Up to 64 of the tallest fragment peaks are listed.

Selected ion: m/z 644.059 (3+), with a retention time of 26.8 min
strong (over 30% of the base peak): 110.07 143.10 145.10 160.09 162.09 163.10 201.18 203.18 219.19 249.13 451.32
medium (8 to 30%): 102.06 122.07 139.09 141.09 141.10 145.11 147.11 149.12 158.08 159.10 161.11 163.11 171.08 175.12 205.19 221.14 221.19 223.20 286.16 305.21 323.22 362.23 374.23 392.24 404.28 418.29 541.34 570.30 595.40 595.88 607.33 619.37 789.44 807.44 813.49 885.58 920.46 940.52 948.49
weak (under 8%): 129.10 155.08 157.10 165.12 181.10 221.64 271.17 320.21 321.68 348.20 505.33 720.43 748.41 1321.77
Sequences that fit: {"[iTRAQ8plex]-SLNEEAVK[iTRAQ8plex]K[iTRAQ8plex]": "90%"}
Mods: an iTRAQ 8-plex tag on the N-terminus, an iTRAQ 8-plex tag on K8 and an iTRAQ 8-plex tag on K9
Elemental formula: C64[13C]21H148N21[15N]3O25
Intensity explained: 10%
Bonds covered: 6 of 8
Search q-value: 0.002
From protein: Alpha-2-macroglobulin (A2M, P01023)
Protein positions: 1169-1177
Species: Homo sapiens
Measured neutral mass: 1929.155 Da
Peak annotations: 451.32 y_1, 392.24 b_1, 505.33 b_2, 619.37 b_3, 748.41 b_4, 948.49 b_6, 102.06 imm. E, 305.21 intact tag

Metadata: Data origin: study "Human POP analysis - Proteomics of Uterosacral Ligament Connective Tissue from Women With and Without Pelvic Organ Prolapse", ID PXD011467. Source species: Homo sapiens. Sample details: material: uterosacral ligament connective tissue. Cleaved with trypsin. MS/MS acquired on Q Exactive.